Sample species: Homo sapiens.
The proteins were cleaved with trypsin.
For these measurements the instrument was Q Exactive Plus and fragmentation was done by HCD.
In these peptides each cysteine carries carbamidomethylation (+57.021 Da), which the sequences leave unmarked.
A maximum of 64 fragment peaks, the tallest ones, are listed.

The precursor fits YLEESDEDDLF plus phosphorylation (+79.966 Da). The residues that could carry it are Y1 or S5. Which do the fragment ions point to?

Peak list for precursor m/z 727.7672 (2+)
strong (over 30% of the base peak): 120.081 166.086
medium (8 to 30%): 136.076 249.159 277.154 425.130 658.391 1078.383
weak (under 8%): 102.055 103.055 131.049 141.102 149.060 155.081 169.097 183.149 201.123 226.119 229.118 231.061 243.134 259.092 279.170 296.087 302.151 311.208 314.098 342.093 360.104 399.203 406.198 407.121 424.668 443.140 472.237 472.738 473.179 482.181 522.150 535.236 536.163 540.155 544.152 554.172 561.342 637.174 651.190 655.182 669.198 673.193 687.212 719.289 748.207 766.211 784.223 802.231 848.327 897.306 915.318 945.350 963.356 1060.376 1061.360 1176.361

S5 accounts for b2+ at 277.154, b3+ at 406.198 and b4+ at 535.236, which Y1 cannot do. Site assignment: S5 (YLEES[Phospho]DEDDLF).

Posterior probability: 0.99
Ions assigned: 120.081 = immonium F, 166.086 = y1+, 249.159 = a2+, 1078.383 = b9-H3PO4+, 277.154 = b2+, 136.076 = immonium Y, 279.170 = y2+, 406.198 = b3+, 848.327 = b7-H3PO4+, 201.123 = DL-CO internal, 1176.361 = b9+, 719.289 = b6-H3PO4+, 231.061 = DD internal, 535.236 = b4+, 963.356 = b8-H3PO4+, 259.092 = EE internal, 243.134 = LE internal, 102.055 = immonium E, 342.093 = DED-H2O internal, 360.104 = DED internal, 229.118 = DL internal